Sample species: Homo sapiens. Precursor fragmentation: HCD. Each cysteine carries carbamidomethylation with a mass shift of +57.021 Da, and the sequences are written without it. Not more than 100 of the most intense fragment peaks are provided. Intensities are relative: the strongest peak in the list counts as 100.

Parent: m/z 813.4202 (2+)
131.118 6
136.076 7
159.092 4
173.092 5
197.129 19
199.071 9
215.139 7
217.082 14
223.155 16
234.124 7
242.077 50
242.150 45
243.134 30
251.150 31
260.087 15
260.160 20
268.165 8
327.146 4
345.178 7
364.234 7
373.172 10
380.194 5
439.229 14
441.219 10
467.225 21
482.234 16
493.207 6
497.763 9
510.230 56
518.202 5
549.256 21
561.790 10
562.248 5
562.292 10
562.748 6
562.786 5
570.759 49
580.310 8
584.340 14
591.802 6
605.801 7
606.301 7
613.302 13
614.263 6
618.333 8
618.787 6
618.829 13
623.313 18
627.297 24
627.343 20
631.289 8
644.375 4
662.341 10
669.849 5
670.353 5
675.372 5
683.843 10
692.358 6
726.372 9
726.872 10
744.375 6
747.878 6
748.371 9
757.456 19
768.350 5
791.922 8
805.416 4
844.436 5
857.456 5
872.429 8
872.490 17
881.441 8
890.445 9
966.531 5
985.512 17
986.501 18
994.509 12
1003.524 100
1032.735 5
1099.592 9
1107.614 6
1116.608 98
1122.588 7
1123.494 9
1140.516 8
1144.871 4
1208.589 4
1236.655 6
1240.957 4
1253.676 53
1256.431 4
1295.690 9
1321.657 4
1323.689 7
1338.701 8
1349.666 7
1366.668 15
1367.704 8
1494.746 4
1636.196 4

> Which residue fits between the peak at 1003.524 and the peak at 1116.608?
The observed gap, 113.084, agrees with the residue mass of leucine or isoleucine (L/I), 113.084.

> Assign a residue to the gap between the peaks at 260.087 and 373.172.
Gap: 113.085 | Match: leucine or isoleucine (L/I) | Residue mass: 113.084

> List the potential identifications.
[Carbamyl]-SELHLMDRDLLQI
Match probability: 99%
Competing matches: none

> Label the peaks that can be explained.
260.160 [y2 +QI], 757.456 [y6], 872.490 [y7 +D], 1003.524 [y8 +M], 1116.608 [y9 +L], 1253.676 [y10 +H], 627.343 [y10^2], 260.087 [b2 +[Carbamyl]-SE], 373.172 [b3 +L], 510.230 [b4 +H], 623.313 [b5 +L], 1140.516 [b9], 570.759 [b9^2], 627.297 [b10^2 +L], 1366.668 [b11 +L], 683.843 [b11^2], 1494.746 [b12 +Q], 747.878 [b12^2], 242.150 [y2-18], 243.134 [y2-17], 985.512 [y8-18], 986.501 [y8-17], 1099.592 [y9-17], 1236.655 [y10-17], 618.333 [y10-18^2], 618.829 [y10-17^2], 675.372 [y11-17^2], 242.077 [b2-18], 1123.494 [b9-17], 562.248 [b9-17^2], 618.787 [b10-17^2], 1349.666 [b11-17], 345.178 [a3], 482.234 [a4], 223.155 [int(LH-28)], 251.150 [int(LH)], 364.234 [int(LHL)], 380.194 [int(ELH)], 518.202 [int(MDRD)], 562.748 [b9-17^2 isotope]

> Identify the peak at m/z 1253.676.
The peak at m/z 1253.676 belongs to y10, i.e. the last 10 residues (HLMDRDLLQI), charge 1+.

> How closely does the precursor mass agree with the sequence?
Expected m/z 813.4194; deviation +1.0 ppm.

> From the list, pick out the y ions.
y2, y6, y7, y8, y9 and y10.

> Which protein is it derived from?
Leucine-rich PPR motif-containing protein, mitochondrial (LRPPRC, P42704), residues 296 to 308.